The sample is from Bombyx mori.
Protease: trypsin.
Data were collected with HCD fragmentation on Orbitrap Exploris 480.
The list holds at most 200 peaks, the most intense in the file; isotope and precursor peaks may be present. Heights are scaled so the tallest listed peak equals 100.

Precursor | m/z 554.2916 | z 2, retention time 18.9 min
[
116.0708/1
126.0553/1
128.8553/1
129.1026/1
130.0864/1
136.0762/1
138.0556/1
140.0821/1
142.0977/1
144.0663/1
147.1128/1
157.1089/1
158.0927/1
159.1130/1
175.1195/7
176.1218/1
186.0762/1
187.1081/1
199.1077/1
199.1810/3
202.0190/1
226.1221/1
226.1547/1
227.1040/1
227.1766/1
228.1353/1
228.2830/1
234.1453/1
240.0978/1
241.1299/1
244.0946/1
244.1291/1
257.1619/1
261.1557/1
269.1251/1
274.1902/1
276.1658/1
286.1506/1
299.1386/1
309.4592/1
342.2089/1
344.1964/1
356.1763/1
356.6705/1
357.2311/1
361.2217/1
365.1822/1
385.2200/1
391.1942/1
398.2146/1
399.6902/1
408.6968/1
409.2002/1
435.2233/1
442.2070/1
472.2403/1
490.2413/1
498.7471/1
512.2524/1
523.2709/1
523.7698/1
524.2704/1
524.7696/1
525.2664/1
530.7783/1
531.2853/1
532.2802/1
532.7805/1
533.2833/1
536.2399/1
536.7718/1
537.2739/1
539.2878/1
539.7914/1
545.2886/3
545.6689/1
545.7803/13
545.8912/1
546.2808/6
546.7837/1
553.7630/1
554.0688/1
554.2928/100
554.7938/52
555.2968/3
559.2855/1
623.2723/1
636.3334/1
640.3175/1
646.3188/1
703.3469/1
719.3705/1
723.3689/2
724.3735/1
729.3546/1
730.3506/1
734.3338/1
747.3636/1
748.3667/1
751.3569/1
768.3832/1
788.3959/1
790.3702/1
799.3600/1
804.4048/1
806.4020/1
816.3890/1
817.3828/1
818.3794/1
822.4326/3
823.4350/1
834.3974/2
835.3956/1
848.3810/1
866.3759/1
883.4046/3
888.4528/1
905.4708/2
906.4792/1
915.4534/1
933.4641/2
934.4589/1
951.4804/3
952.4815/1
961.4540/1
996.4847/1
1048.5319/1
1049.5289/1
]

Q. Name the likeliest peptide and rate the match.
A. REVSSSTSVR [99%]

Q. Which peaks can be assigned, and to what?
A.
m/z 554.2928: p^2+
m/z 554.7938: p^2+ iso1
m/z 545.7803: p-17^2+
m/z 175.1195: y1
m/z 546.2808: p-17^2+ iso1
m/z 545.2886: p-18^2+
m/z 555.2968: p^2+ iso2
m/z 951.4804: y9
m/z 822.4326: y8
m/z 905.4708: a9
m/z 933.4641: b9
m/z 834.3974: b8
m/z 723.3689: y7
m/z 816.3890: b8-18
m/z 157.1089: y1-18
m/z 532.2802: y5-17
m/z 952.4815: y9 iso1
m/z 158.0927: y1-17
m/z 906.4792: a9 iso1
m/z 835.3956: b8 iso1
m/z 257.1619: y2-17
m/z 747.3636: b7
m/z 408.6968: b8-18^2+
m/z 646.3188: b6
m/z 286.1506: b2
m/z 269.1251: b2-17
m/z 823.4350: y8 iso1
m/z 187.1081: int VS
m/z 533.2833: y5-17 iso1
m/z 729.3546: b7-18
m/z 546.7837: p-17^2+ iso2
m/z 806.4020: a8
m/z 344.1964: y3-17
m/z 719.3705: a7
m/z 409.2002: b8-18^2+ iso1
m/z 724.3735: y7 iso1
m/z 531.2853: y5-18
m/z 559.2855: b5
m/z 159.1130: int VS-28
m/z 357.2311: a3
m/z 385.2200: b3
m/z 365.1822: b7-18^2+
m/z 636.3334: y6
m/z 274.1902: y2
m/z 176.1218: y1 iso1
m/z 748.3667: b7 iso1
m/z 915.4534: b9-18
m/z 361.2217: y3
Likely co-fragmented peptide: LIDQQNHNK (2+, m/z 555.29): y1 147.1128, b2 227.1766, y2 261.1557, y3 398.2146, y5 640.3175, y7 883.4046, y8 996.4847